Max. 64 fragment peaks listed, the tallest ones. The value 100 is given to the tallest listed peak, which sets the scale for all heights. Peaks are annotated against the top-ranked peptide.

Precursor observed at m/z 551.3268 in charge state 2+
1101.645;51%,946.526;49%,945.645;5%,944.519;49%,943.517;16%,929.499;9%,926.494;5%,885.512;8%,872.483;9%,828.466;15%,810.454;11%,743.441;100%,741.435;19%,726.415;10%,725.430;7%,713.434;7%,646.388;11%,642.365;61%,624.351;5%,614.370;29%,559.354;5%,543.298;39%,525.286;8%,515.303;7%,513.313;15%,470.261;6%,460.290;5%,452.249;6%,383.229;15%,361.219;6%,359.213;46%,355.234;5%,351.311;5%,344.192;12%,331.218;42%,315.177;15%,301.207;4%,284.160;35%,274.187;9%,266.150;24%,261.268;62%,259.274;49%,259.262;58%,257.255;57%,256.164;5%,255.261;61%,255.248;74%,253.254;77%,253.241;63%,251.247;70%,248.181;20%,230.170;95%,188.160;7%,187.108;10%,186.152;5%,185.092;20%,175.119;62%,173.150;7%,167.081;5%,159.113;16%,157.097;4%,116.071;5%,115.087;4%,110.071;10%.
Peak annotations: y1 +R = 175.119, y2 +V = 274.187, y3 +S = 361.219, y4 +V = 460.290, y5 +V = 559.354, y6 +S = 646.388, y7 +P = 743.441, b1 +(tmt)-E = 359.213, b3 +PS = 543.298, b4 +V = 642.365, b5 +V = 741.435, b6 +S = 828.466, y3-NH3 = 344.192, y7-H2O = 725.430, y7-NH3 = 726.415, b3-H2O = 525.286, b4-H2O = 624.351, b6-H2O = 810.454, a1 = 331.218, a3 = 515.303, a4 = 614.370, a5 = 713.434, parent = 1101.645, int PSV-H2O = 266.150, int PSV = 284.160, int PSVV = 383.229, int PSVVS = 470.261, tag ion = 230.170
Candidate: (tmt)-EPSVVSVR
Estimated probability: 0.90
Other candidates: none close
Elemental formula: C45[13C]4H85N12[15N]O15
Theoretical neutral mass: 1100.6393 Da
Matched intensity: 46%
Backbone bonds with an ion: 7 of 7
From protein: Hemicentin (MGAL_10B047027, A0A8B6FU41)
Position in protein: 2697-2704
Organism: Mytilus galloprovincialis
Measured neutral mass: 1100.639 Da
Order not shown by the fragments: none

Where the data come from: In terms of species, the sample is from Mytilus galloprovincialis. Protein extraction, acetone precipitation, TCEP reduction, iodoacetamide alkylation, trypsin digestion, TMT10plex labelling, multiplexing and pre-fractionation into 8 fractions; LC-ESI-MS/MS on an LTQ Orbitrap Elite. Conditions of this sample: material: oocytes; multiplexed conditions: seawater control, DMSO 1.5 M, ethylene glycol 1.5 M, each cryoprotectant with flash freezing or monitored slow freezing; fraction: 8. Proteins were digested with trypsin. For these measurements the instrument was LTQ Orbitrap Elite.